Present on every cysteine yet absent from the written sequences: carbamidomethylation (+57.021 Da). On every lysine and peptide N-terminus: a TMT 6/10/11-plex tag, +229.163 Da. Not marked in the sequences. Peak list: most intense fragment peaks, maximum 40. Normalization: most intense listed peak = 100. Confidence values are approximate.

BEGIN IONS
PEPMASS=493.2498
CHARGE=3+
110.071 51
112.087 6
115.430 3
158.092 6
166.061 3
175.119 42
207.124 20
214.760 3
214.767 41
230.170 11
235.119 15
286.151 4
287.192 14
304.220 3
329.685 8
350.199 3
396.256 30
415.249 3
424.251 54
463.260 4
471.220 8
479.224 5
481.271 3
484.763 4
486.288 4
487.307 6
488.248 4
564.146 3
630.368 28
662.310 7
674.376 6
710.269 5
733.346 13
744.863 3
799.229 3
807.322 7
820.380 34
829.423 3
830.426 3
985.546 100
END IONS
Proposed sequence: GHPHSASSPSER
Probability: 99%
Mods: only the fixed ones
Monoisotopic mass: 1476.7272 Da
Error: +0.2 ppm
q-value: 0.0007
Protein's organism: Homo sapiens
Observed mass: 1476.728 Da
Residues whose order the peaks leave open: P9-E11
Matched peaks: 110.07 imm H | 112.09 imm R-NH3 | 158.09 y1-NH3 | 175.12 y1 | 207.12 HP-CO internal | 230.17 cleaved tag | 235.12 HP internal | 286.15 y2-H2O | 287.19 b1 | 329.69 b4 2+ | 396.26 a2 | 424.25 b2 | 471.22 y4-NH3 | 479.22 y9 2+ | 488.25 y4 | 662.31 y6 | 733.35 y7 | 820.38 y8

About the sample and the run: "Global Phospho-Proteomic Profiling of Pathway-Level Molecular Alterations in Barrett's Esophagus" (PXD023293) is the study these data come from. Taxonomy: Homo sapiens. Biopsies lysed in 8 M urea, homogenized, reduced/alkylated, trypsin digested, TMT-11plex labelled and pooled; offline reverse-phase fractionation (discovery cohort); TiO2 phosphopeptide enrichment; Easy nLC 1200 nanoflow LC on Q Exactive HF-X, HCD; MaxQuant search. Recorded for this sample: material: esophageal biopsy; multiplexed: Barrett's esophagus, paired adjacent normal and non-Barrett's control biopsies. Proteins were proteolysed with trypsin. These spectra were measured on Q Exactive HF-X. Fragments with a clear isotope pattern were recalculated as singly charged ions.